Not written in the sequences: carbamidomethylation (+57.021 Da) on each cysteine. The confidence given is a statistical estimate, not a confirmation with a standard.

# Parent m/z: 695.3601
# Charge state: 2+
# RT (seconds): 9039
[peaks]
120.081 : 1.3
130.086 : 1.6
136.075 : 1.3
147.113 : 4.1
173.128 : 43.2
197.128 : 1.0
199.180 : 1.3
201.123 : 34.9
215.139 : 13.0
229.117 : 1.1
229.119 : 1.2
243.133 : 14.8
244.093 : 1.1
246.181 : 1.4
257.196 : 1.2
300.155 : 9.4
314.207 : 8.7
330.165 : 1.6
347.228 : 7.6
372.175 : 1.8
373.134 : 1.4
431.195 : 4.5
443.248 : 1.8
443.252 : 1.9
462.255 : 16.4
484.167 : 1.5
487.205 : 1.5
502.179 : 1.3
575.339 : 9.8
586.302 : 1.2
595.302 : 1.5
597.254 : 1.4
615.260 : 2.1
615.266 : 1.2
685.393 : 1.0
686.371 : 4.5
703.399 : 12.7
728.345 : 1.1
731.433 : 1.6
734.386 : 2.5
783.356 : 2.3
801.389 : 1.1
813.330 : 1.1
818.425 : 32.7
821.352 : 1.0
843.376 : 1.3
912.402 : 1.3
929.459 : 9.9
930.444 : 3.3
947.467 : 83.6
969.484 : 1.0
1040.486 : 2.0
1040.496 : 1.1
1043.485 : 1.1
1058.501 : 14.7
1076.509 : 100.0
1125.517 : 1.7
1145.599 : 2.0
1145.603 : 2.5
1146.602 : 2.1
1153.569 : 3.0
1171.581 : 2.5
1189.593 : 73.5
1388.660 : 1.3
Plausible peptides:
1) SLLEEDQIDTVK	confident
Modifications: none; Elemental formula: C59H100N14O24; Precursor mass error: +1.6 ppm; Cleavages seen: 10 of 11; Source protein: Phosphoglycerate kinase (pgk, A0A0V8RR38); Location: 239-250; Organism: Schaalia odontolytica
Peaks accounted for: 130.086 -> y1-NH3 | 147.113 -> y1 | 173.128 -> a2 | 201.123 -> b2 | 215.139 -> internal LE-CO | 229.117 -> internal ID | 243.133 -> internal LE | 244.093 -> internal DQ | 246.181 -> y2 | 314.207 -> b3 | 330.165 -> internal IDT | 347.228 -> y3 | 372.175 -> internal LEE | 373.134 -> internal EDQ | 443.248 -> b4 | 462.255 -> y4 | 487.205 -> internal LEED | 502.179 -> internal EEDQ | 575.339 -> y5 | 595.302 -> y10^2 | 685.393 -> y6-H2O | 686.371 -> y6-NH3 | 703.399 -> y6 | 818.425 -> y7 | 929.459 -> y8-H2O | 930.444 -> y8-NH3 | 947.467 -> y8 | 1043.485 -> b9 | 1058.501 -> y9-H2O | 1076.509 -> y9 | 1171.581 -> y10-H2O | 1189.593 -> y10

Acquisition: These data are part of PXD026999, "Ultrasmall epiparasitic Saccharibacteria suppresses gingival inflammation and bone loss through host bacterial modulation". Sample: Schaalia odontolytica. The study asks how association with the ultrasmall epibiont Saccharibacteria (TM7) changes its host bacterium Schaalia odontolytica XH001 and its ability to induce periodontal inflammation. Cell wall proteomes of XH001 cultures with and without the TM7 epibiont (5 biological replicates each) were compared by nanoLC-MS/MS. Conditions of this sample: material: cell wall; medium: brain heart infusion (BHI) broth; time: 24 h growth; extract: mutanolysin-released cell wall proteins. The proteins were cleaved with trypsin. Acquisition instrument: Orbitrap Fusion.